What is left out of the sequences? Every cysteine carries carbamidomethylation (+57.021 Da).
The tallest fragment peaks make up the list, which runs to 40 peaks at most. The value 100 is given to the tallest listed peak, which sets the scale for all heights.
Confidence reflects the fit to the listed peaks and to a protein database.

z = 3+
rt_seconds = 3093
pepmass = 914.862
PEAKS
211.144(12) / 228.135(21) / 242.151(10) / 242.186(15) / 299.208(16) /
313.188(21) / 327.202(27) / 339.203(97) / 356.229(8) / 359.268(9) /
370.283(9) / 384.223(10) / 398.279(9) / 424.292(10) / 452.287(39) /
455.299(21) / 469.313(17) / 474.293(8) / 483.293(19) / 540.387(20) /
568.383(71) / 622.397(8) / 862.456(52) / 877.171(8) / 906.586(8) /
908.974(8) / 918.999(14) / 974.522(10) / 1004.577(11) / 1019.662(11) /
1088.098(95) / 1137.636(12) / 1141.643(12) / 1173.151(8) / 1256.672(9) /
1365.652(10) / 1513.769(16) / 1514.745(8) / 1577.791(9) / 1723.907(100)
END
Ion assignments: 359.27 = y3 +LVK; 474.29 = y4 +D; 1004.58 = y9; 1141.64 = y10 +H; 1256.67 = y11 +D; 1513.77 = y14 +GAE; 1723.91 = y16 +PI; 862.46 = y16²⁺; 919.00 = y17²⁺ +I; 1088.10 = y20²⁺ +PIQ; 1137.64 = y21²⁺ +V; 1173.15 = y22²⁺ +A; 242.19 = b2 +LK; 299.21 = b3 +G; 398.28 = b4 +V; 469.31 = b5 +A; 568.38 = b6 +V; 906.59 = b9 +PIQ; 1019.66 = b10 +I; 356.23 = y7-H2O²⁺; 974.52 = y18-NH3²⁺; 452.29 = b5-NH3; 370.28 = a4; 540.39 = a6; 211.14 = PI internal; 228.14 = GVA internal; 242.15 = IQ internal; 327.20 = GVAV internal; 339.20 = PIQ internal; 384.22 = QGVV internal
Hits:
1. LKGVAVPIQIPIGAEDHFQGVVDLVK [99%]
PTMs: none
Molecular formula: C127H208N32O35
Calculated mass: 2741.5480 Da
Matched intensity: 86%
Bond coverage: 13 of 25
Residues the ladder does not order: L1-K2, P7-Q9, P11-I12, G13-E15, F18-V22, L24-K26

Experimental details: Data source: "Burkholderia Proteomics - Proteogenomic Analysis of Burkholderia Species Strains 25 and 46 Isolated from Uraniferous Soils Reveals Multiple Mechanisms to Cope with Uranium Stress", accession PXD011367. The sample material stems from Burkholderia sp. H5.7(2011). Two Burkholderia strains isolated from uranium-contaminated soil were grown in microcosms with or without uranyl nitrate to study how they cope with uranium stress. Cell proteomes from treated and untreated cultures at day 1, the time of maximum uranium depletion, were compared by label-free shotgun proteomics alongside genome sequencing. The peptides come from proteins digested with trypsin. Data acquired on Q Exactive.